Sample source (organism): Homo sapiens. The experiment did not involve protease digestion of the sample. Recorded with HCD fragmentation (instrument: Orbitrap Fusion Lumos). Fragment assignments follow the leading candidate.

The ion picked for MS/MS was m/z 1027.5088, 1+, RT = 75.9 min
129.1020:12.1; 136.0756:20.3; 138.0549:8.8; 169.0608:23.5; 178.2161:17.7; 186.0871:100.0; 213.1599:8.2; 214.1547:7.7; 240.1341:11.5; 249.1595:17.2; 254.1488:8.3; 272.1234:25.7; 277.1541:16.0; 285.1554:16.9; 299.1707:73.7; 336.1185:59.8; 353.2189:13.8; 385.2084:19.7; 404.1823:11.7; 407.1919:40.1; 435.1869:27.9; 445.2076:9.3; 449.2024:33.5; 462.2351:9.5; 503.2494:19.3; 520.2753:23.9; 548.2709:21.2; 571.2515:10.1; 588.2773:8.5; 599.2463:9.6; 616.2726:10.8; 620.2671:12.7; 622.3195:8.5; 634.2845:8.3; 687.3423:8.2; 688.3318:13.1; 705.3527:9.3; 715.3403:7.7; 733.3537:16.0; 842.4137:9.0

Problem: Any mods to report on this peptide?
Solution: No reportable modification.

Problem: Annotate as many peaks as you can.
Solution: b2 +GQ (186.09), b3 +I (299.17), b4 +Y (462.24), b6 +GD (634.28), b7 +V (733.35), y2-H2O (277.15), y5-H2O (548.27), b4-NH3 (445.21), b6-H2O (616.27), b7-H2O (715.34), a7 (705.35), int. GDV (272.12), int. YGD (336.12), int. GDVL (385.21), int. YGDV (435.19), int. IYGD (449.20), Y immonium (136.08)

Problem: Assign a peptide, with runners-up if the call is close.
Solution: GQIYGDVLY [99%]

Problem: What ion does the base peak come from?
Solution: The identity of the m/z 186.0871 peak is b2: the first 2 residues (GQ), charge 1+.

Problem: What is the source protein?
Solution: 3-beta-hydroxysteroid-Delta(8),Delta(7)-isomerase (EBP, Q15125), residues 157 to 165.